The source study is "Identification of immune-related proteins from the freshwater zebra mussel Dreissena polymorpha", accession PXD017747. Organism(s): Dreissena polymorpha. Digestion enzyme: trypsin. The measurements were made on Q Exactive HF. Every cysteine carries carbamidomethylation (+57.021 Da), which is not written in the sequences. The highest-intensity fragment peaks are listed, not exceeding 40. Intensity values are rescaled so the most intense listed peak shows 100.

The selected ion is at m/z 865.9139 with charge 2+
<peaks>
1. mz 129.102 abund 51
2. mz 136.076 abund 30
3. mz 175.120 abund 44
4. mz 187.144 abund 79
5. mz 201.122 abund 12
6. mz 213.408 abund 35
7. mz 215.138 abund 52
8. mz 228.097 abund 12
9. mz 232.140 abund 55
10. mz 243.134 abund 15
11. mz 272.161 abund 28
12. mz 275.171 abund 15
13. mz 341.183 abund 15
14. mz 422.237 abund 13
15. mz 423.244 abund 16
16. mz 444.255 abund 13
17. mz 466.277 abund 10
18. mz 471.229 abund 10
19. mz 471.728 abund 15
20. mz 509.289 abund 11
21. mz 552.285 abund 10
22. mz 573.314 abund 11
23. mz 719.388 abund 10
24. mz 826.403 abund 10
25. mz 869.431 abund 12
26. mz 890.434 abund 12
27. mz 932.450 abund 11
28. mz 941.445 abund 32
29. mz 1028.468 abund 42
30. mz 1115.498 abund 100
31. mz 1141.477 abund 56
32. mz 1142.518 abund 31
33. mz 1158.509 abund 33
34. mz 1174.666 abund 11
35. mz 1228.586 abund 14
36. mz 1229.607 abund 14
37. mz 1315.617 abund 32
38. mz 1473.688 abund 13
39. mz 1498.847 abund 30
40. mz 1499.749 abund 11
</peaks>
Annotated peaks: nothing assigned
Likeliest peptide: unidentified
Precursor neutral mass: 1729.813 Da